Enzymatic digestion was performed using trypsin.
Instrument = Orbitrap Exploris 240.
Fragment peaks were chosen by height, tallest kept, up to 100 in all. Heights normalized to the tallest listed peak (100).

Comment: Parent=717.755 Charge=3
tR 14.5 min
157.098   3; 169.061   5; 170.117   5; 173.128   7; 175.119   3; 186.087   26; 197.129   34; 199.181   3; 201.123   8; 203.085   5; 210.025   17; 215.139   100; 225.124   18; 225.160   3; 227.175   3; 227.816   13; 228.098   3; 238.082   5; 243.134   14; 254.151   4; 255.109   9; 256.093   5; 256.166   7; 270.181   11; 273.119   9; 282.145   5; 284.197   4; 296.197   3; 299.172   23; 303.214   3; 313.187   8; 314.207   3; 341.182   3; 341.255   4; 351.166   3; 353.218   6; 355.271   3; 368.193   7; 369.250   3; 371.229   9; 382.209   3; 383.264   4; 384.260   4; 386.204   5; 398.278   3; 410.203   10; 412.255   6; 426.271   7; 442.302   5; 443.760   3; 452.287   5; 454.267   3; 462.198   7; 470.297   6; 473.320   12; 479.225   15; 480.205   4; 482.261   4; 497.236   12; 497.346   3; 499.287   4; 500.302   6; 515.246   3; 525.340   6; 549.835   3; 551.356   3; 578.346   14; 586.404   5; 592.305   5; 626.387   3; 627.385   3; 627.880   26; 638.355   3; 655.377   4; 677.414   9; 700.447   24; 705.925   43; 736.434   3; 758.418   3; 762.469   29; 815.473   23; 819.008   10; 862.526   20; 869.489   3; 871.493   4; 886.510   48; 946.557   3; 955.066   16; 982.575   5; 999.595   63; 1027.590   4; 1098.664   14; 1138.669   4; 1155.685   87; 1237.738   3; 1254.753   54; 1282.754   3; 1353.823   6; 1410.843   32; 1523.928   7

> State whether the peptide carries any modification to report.
No.

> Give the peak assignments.
303.214 is y2, 473.320 is y4, 586.404 is y5, 700.447 is y6, 815.473 is y7, 886.510 is y8, 443.760 is y8++, 999.595 is y9, 500.302 is y9++, 1098.664 is y10, 549.835 is y10++, 1155.685 is y11, 578.346 is y11++, 1254.753 is y12, 627.880 is y12++, 1353.823 is y13, 677.414 is y13++, 1410.843 is y14, 705.925 is y14++, 1523.928 is y15, 762.469 is y15++, 819.008 is y16++, 862.526 is y17++, 955.066 is y19++, 243.134 is b2, 515.246 is b5, 869.489 is y8-NH3, 982.575 is y9-NH3, 946.557 is y19-NH3++, 225.124 is b2-H2O, 282.145 is b3-H2O, 410.203 is b4-H2O, 497.236 is b5-H2O, 215.139 is a2, 157.098 is internal GV, 173.128 is internal SL-CO, 186.087 is internal GQ, 199.181 is internal LL-CO, 201.123 is internal SL, 227.175 is internal LL, 255.109 is internal GQS-H2O, 256.166 is internal GVV, 270.181 is internal LGV, 273.119 is internal GQS, 284.197 is internal LLG, 296.197 is internal SLL-H2O, 299.172 is internal IGQ, 313.187 is internal GVVG, 314.207 is internal SLL, 369.250 is internal LGVV, 371.229 is internal SLLG, 383.264 is internal LLGV, 386.204 is internal IGQS

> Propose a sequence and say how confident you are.
EIGQSLLGVVGVLADNLGLRK
Reliability: 0.99

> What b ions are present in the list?
b2 and b5.

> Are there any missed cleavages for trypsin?
1; cleavage was missed after R20.